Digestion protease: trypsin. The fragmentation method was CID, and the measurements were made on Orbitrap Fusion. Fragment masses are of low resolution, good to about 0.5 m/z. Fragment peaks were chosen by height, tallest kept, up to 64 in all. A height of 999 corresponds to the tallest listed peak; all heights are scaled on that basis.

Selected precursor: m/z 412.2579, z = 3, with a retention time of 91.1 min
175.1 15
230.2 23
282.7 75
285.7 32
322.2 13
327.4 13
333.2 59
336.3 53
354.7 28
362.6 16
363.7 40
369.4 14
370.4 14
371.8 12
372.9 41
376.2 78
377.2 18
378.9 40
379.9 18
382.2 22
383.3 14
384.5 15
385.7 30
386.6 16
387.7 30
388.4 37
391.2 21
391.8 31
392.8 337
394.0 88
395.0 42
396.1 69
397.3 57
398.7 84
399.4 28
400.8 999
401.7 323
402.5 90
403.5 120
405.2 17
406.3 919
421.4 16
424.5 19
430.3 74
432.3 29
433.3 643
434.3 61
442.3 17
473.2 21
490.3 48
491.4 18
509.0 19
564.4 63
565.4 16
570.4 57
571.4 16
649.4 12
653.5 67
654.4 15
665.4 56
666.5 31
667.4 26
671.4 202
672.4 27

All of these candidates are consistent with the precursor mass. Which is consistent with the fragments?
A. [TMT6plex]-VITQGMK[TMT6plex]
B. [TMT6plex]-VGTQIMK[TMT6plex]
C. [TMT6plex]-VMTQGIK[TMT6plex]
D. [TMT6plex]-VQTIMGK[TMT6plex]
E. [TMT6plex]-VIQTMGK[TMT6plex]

E = [TMT6plex]-VIQTMGK[TMT6plex]. Per candidate, the matched b and y ions number 6 for A, 2 for B, 2 for C, 5 for D and 10 for E.

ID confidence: 0.99
Ion assignments: 333.2 = y4++ | 376.2 = y1 | 377.2 = y1 iso1 | 392.8 = b5-H2O++ | 406.3 = precursor-H2O+++ | 433.3 = y2 | 434.3 = y2 iso1 | 564.4 = y3 | 565.4 = y3 iso1 | 570.4 = b3 | 571.4 = b3 iso1 | 653.5 = b4-H2O | 654.4 = b4-H2O iso1 | 665.4 = y4 | 666.5 = y4 iso1 | 671.4 = b4 | 672.4 = b4 iso1